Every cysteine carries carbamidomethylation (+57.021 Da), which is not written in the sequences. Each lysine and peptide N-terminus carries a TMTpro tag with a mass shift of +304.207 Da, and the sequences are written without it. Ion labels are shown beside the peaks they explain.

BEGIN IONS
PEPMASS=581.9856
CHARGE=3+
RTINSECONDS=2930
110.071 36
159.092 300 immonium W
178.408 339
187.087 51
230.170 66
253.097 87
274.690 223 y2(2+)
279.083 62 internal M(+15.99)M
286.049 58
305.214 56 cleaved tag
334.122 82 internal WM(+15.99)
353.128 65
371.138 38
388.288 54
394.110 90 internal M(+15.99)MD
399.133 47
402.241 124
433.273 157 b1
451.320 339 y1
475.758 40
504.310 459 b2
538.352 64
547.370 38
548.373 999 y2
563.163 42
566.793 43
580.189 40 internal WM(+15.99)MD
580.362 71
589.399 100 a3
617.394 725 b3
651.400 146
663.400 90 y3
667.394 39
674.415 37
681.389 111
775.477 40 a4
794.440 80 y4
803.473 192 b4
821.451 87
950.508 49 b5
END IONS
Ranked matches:
1. QAIWM(+15.99)MDPK: 0.99
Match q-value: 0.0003
Order taken from the database: none

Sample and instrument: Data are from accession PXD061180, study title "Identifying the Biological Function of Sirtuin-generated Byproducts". The biological source of the sample is Homo sapiens. The sample: strain: HCT116; material: cell lysate; extract: soluble fraction after 48-58 °C heat gradient; multiplexed treatments: water control, O-acetyl-ADP-ribose, ADP-ribose, nicotinamide, NAD, AMP (1 mM each). Cleavage enzyme: trypsin. Spectra were recorded on Orbitrap Fusion Lumos using HCD fragmentation.